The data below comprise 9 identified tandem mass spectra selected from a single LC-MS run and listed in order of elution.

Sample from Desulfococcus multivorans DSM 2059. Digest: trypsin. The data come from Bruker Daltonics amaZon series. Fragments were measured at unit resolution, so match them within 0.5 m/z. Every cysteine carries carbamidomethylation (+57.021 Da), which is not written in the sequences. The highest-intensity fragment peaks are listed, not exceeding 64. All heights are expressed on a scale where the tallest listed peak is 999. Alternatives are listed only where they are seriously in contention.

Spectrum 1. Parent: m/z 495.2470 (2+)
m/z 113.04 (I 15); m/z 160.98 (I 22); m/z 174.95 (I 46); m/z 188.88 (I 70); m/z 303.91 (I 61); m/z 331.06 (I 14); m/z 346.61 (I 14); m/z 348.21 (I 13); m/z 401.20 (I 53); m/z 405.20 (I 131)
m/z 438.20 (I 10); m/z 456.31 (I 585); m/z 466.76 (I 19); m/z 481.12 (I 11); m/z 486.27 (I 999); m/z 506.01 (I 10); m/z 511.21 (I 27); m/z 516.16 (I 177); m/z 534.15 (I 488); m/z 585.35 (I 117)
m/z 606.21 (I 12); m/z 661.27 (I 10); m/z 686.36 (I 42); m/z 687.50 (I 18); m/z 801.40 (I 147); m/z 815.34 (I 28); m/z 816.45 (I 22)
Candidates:
1) GMDTEPALR [0.99]
Molecular formula: C40H68N12O15S | Share of listed intensity explained: 90% | Neutral mass: 988.479 Da | Order not fixed by the main ion series: G1-M2, P6-L8
Assigned peaks:
| m/z | ion |
|---|---|
| 160.98 | a2 |
| 174.95 | y1 |
| 401.20 | y7^2+ |
| 405.20 | b4 |
| 456.31 | y4 |
| 486.27 | prec-H2O^2+ |
| 516.16 | b5-H2O |
| 534.15 | b5 |
| 585.35 | y5 |
| 686.36 | y6 |
| 687.50 | y6 isotope |
| 801.40 | y7 |
| 815.34 | b8 |

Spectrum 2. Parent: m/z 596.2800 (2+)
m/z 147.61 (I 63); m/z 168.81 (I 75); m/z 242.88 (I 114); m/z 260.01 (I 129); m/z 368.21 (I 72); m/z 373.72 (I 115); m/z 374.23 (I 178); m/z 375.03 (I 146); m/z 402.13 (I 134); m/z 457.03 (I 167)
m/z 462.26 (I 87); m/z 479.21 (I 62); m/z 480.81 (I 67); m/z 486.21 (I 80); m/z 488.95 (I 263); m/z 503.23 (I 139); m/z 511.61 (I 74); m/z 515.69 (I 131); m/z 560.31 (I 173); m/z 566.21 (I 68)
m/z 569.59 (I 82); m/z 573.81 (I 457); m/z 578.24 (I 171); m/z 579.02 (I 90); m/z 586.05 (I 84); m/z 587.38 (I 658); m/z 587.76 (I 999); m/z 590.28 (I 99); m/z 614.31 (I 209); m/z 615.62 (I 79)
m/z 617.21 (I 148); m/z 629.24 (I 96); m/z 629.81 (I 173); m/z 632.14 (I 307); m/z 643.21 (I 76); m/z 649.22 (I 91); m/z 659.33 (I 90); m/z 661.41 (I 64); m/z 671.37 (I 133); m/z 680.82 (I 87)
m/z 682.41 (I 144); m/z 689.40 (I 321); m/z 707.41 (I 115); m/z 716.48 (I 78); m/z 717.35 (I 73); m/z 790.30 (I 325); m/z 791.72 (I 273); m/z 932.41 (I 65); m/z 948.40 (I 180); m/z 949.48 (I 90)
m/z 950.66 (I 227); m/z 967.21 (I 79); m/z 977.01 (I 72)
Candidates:
1) SGAWTEGENIK [0.99]
Molecular formula: C51H78N14O19 | Share of listed intensity explained: 35% | Neutral mass: 1190.545 Da | Order not fixed by the main ion series: S1-A3, G7-E8, I10-K11
Assigned peaks:
| m/z | ion |
|---|---|
| 374.23 | y3 |
| 402.13 | b4 |
| 486.21 | y4-NH3 |
| 488.95 | y8^2+ |
| 503.23 | y4 or b5 |
| 560.31 | y5 |
| 587.38 | prec-H2O^2+ |
| 614.31 | b6-H2O |
| 632.14 | b6 |
| 671.37 | y6-H2O or b7-H2O |
| 689.40 | y6 |
| 790.30 | y7 |
| 932.41 | b9 |

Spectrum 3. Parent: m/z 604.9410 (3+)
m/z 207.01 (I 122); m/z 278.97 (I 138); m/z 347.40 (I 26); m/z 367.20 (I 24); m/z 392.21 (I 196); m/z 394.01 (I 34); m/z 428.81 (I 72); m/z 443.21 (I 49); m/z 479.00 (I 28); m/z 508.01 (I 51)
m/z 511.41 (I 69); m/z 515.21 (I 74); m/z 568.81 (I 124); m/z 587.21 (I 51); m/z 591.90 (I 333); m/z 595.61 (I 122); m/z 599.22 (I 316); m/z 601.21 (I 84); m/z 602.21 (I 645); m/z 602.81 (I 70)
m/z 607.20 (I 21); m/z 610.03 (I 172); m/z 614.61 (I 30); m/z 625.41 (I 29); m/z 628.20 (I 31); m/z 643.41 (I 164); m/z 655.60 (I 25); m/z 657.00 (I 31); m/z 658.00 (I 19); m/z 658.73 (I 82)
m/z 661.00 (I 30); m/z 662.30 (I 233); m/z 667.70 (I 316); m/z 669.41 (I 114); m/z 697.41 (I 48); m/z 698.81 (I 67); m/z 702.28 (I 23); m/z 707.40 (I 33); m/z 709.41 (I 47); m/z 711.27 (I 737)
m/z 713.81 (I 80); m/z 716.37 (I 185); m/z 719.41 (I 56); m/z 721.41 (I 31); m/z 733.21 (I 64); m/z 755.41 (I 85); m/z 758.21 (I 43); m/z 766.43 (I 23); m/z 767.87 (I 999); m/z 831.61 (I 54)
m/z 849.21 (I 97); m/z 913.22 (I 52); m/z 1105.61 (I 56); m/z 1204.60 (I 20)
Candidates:
1) YDLSDRPAEGVMMSGGK [0.99]
Molecular formula: C75H121N21O27S2 | Share of listed intensity explained: 57% | Neutral mass: 1811.801 Da | Order not fixed by the main ion series: Y1-D2, S4-E9, M12-K17
Assigned peaks:
| m/z | ion |
|---|---|
| 278.97 | b2 |
| 392.21 | b3 |
| 515.21 | b9-H2O^2+ |
| 599.22 | prec-H2O^3+ |
| 601.21 | y12-H2O^2+ |
| 602.21 | b11^2+ |
| 610.03 | y6 |
| 658.73 | b12-H2O^2+ or y13-H2O^2+ |
| 667.70 | y13^2+ or b12^2+ |
| 702.28 | y14-H2O^2+ |
| 709.41 | y7 |
| 711.27 | y14^2+ |
| 766.43 | y8 |
| 767.87 | y15^2+ |

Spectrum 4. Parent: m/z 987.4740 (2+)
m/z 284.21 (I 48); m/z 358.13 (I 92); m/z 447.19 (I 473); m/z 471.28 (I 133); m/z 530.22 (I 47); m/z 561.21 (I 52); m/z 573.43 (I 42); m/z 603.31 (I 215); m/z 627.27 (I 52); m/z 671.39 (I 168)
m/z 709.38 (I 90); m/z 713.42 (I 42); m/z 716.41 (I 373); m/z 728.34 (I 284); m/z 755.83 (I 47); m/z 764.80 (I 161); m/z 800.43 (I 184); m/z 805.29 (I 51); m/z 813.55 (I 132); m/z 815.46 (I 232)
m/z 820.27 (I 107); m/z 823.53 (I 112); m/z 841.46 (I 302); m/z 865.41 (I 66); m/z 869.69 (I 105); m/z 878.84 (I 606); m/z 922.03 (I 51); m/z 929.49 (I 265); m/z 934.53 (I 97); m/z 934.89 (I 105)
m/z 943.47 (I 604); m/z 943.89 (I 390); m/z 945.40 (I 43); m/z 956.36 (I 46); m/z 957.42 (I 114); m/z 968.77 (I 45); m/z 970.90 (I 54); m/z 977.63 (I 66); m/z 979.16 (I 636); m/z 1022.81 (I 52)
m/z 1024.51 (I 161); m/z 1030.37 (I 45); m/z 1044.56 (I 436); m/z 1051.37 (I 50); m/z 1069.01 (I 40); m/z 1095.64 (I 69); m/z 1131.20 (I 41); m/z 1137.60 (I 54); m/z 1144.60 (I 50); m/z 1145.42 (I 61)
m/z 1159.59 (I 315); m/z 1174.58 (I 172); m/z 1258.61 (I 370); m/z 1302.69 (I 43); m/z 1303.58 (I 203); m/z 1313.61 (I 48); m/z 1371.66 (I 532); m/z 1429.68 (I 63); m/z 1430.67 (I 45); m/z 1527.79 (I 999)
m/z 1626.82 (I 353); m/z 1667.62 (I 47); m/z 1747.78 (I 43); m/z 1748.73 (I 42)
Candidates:
1) VKAGDTVEEDDVLGVVEEA [0.99]
Molecular formula: C83H136N20O35 | Share of listed intensity explained: 50% | Neutral mass: 1972.933 Da | Order not fixed by the main ion series: V1-D5, T6-V7, G14-V15, E17-A19
Assigned peaks:
| m/z | ion |
|---|---|
| 447.19 | y4 |
| 471.28 | b5 |
| 603.31 | y6 |
| 671.39 | b7 |
| 716.41 | y7 |
| 800.43 | b8 |
| 815.46 | y8 |
| 869.69 | b17-H2O^2+ |
| 929.49 | b9 |
| 1044.56 | b10 |
| 1159.59 | b11 |
| 1174.58 | y11 |
| 1258.61 | b12 |
| 1303.58 | y12 |
| 1371.66 | b13 |
| 1527.79 | b15 |
| 1626.82 | b16 |

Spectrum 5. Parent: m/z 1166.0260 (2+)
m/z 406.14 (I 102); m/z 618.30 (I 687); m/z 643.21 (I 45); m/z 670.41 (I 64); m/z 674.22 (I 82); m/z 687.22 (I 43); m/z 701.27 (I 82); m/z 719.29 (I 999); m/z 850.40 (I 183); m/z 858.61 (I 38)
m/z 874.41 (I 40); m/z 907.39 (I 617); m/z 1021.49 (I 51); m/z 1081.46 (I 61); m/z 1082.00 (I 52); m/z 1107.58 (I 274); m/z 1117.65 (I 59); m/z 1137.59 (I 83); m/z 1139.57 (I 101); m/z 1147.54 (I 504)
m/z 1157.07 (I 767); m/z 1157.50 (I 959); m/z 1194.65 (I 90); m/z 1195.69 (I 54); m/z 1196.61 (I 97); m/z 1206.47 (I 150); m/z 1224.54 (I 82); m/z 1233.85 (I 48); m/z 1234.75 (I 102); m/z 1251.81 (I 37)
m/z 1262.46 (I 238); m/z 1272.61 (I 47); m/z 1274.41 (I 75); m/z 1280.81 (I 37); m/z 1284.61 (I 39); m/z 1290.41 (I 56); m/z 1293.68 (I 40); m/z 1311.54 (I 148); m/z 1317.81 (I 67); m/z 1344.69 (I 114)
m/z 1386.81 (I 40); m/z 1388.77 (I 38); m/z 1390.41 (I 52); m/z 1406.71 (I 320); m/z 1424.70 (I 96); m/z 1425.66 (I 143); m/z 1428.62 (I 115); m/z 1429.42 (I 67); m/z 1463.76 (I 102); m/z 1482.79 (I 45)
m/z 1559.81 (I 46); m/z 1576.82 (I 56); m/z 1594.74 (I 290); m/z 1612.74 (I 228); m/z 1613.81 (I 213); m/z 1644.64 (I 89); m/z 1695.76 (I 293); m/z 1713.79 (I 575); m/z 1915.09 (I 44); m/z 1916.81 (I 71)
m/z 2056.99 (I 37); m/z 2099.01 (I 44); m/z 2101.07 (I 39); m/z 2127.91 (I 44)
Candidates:
1) AVGSMGALSESFSSLGMTPDMAGK [0.99]
Molecular formula: C97H159N25O35S3 | Share of listed intensity explained: 69% | Neutral mass: 2330.037 Da | Order not fixed by the main ion series: A1-V2, G3-L8, S9-E10, S11-F12, P19-D20, G23-K24
Assigned peaks:
| m/z | ion |
|---|---|
| 406.14 | y4 |
| 618.30 | y6 |
| 670.41 | b8-NH3 |
| 687.22 | b8 |
| 701.27 | y7-H2O |
| 719.29 | y7 |
| 850.40 | y8 |
| 907.39 | y9 |
| 1081.46 | y22^2+ |
| 1107.58 | y11 |
| 1137.59 | b12 |
| 1157.50 | prec-H2O^2+ |
| 1194.65 | y12 |
| 1195.69 | y12 isotope |
| 1196.61 | a13 |
| 1206.47 | b13-H2O |
| 1224.54 | b13 |
| 1293.68 | b14-H2O |
| 1311.54 | b14 |
| 1406.71 | b15-H2O |
| 1424.70 | b15 |
| 1428.62 | y14 |
| 1463.76 | b16-H2O |
| 1594.74 | b17-H2O |
| 1612.74 | b17 |
| 1613.81 | b17 isotope |
| 1644.64 | y16 |
| 1695.76 | b18-H2O |
| 1713.79 | b18 |
| 2056.99 | b21 |
| 2127.91 | b22 |

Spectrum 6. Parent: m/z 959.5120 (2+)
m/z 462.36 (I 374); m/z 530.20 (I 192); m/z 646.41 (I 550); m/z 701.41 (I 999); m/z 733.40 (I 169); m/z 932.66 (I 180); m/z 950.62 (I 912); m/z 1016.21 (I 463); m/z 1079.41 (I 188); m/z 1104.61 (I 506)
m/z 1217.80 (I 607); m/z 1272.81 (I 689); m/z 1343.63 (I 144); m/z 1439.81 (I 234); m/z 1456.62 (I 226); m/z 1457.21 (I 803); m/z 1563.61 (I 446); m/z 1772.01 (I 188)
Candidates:
1) GVNFIVANTDLQALDLSK [0.90]
Molecular formula: C85H140N22O28 | Share of listed intensity explained: 63% | Neutral mass: 1917.009 Da | Order not fixed by the main ion series: G1-A7, N8-Q12, D15-S17
Assigned peaks:
| m/z | ion |
|---|---|
| 462.36 | y4 |
| 646.41 | y6 |
| 701.41 | b7 |
| 950.62 | prec-H2O^2+ |
| 1217.80 | y11 |
| 1272.81 | b12 |
| 1343.63 | b13 |
| 1439.81 | b14-NH3 |
| 1456.62 | b14 |
| 1772.01 | b17 |

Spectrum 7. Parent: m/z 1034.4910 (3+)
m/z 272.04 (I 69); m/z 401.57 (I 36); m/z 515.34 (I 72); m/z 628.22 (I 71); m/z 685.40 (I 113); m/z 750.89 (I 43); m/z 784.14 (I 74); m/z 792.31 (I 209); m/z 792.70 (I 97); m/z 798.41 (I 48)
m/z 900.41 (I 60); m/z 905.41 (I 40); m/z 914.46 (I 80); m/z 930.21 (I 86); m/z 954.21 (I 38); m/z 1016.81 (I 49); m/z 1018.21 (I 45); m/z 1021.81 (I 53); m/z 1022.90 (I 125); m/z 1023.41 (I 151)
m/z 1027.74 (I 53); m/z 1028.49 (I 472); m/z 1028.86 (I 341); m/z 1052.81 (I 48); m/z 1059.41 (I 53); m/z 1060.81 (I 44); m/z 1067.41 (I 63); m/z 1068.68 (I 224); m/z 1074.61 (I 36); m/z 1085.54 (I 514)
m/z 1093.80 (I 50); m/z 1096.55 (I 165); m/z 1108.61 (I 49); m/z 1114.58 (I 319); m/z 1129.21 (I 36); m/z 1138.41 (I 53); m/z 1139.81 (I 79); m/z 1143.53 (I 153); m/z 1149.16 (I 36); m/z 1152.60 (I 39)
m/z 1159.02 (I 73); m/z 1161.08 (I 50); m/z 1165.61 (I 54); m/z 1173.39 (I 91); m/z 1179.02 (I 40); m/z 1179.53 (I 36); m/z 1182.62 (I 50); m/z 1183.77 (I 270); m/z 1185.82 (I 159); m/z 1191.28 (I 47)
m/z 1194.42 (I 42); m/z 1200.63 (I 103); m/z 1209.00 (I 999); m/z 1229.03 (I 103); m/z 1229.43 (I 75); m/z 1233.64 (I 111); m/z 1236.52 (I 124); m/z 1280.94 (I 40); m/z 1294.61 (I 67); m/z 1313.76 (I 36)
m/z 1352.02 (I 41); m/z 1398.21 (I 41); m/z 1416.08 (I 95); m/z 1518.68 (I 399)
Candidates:
1) EIAGGNQEMNEMTLPCVLSIQTGINEPR [0.90]
Molecular formula: C128H213N37O46S3 | Share of listed intensity explained: 52% | Neutral mass: 3100.451 Da | Order not fixed by the main ion series: E1-E11, M12-L14, P15-L18, S19-I20, Q21-T22, N25-E26, P27-R28
Assigned peaks:
| m/z | ion |
|---|---|
| 515.34 | y4 |
| 628.22 | y5 |
| 685.40 | y6 |
| 750.89 | b14-H2O^2+ |
| 792.31 | y14^2+ |
| 914.46 | y8 |
| 1028.49 | prec-H2O^3+ |
| 1085.54 | b20-H2O^2+ |
| 1096.55 | y10-H2O |
| 1114.58 | y10 |
| 1143.53 | y20-NH3^2+ or y20-H2O^2+ |
| 1173.39 | b11 |
| 1209.00 | b22^2+ |
| 1229.03 | b23-H2O^2+ or b23-NH3^2+ |
| 1416.08 | b26^2+ |
| 1518.68 | b14 |

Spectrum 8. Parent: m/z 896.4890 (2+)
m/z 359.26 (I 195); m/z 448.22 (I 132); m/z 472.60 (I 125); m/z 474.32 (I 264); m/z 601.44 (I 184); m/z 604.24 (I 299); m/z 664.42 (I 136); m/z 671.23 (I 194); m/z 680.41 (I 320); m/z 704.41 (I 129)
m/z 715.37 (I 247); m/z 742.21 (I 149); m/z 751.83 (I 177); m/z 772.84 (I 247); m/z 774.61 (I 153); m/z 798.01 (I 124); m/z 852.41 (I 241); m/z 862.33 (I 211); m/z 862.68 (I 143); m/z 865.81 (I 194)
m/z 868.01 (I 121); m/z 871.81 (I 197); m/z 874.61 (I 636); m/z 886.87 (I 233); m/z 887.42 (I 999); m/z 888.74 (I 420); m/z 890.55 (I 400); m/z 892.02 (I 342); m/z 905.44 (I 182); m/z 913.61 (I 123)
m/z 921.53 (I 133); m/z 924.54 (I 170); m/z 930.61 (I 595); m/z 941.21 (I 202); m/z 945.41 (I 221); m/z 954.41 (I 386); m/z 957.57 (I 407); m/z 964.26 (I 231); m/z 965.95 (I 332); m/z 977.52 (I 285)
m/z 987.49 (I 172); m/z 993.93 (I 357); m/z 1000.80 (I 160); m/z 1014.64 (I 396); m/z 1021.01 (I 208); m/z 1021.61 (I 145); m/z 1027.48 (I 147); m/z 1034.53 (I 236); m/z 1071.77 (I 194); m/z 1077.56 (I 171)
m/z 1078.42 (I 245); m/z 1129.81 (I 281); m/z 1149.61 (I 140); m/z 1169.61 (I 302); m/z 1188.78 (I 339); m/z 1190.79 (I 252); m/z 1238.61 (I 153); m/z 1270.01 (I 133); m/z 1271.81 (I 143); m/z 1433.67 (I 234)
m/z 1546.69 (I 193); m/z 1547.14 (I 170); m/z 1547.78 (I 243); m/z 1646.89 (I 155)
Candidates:
1) GASSAEVLFDDVELIVK [0.99]
Molecular formula: C80H130N18O28 | Share of listed intensity explained: 27% | Neutral mass: 1790.963 Da | Order not fixed by the main ion series: A2-V7, D11-V12, V16-K17
Assigned peaks:
| m/z | ion |
|---|---|
| 359.26 | y3 |
| 472.60 | y4 |
| 601.44 | y5 |
| 715.37 | b8 |
| 862.33 | b9 |
| 868.01 | y16^2+ |
| 887.42 | prec-H2O^2+ |
| 913.61 | y8-NH3 |
| 930.61 | y8 |
| 977.52 | b10 |
| 1077.56 | y9 |
| 1190.79 | y10 |
| 1271.81 | y11-H2O |
| 1433.67 | b14 |
| 1546.69 | b15 |
| 1646.89 | y15-NH3 |

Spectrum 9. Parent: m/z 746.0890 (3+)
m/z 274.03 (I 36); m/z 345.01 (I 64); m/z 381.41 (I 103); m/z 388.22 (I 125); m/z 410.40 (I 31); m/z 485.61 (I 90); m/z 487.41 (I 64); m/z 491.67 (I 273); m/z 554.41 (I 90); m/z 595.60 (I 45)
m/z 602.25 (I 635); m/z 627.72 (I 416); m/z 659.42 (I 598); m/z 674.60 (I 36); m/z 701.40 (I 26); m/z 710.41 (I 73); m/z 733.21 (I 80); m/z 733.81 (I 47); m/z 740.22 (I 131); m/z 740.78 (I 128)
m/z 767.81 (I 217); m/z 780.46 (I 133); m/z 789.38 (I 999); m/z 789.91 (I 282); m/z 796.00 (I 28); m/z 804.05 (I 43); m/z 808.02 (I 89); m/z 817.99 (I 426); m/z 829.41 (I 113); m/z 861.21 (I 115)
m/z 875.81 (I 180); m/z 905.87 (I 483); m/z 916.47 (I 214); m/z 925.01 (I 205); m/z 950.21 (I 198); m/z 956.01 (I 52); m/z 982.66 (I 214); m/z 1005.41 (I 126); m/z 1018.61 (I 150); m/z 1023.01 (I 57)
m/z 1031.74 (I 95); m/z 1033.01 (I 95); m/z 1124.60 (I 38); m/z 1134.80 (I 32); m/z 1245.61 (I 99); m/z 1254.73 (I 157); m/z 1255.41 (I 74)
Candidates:
1) QVVVPPDGMIAFPLIGDVNVR [0.90]
Molecular formula: C102H166N26O28S | Share of listed intensity explained: 66% | Neutral mass: 2235.245 Da | Order not fixed by the main ion series: Q1-V2, P5-A11, P13-L14, N19-V20
Assigned peaks:
| m/z | ion |
|---|---|
| 388.22 | y3 |
| 487.41 | y4 |
| 554.41 | b11^2+ |
| 602.25 | y5 |
| 627.72 | b12^2+ |
| 659.42 | y6 |
| 733.21 | b14^2+ |
| 740.22 | prec-H2O^3+ |
| 780.46 | b15-H2O^2+ |
| 789.38 | b15^2+ |
| 817.99 | b16^2+ |
| 875.81 | b17^2+ |
| 905.87 | y17^2+ |
| 925.01 | b18^2+ |
| 982.66 | y9 |
| 1005.41 | y19^2+ |
| 1018.61 | b10-H2O |
| 1031.74 | b20^2+ |
| 1254.73 | b12 |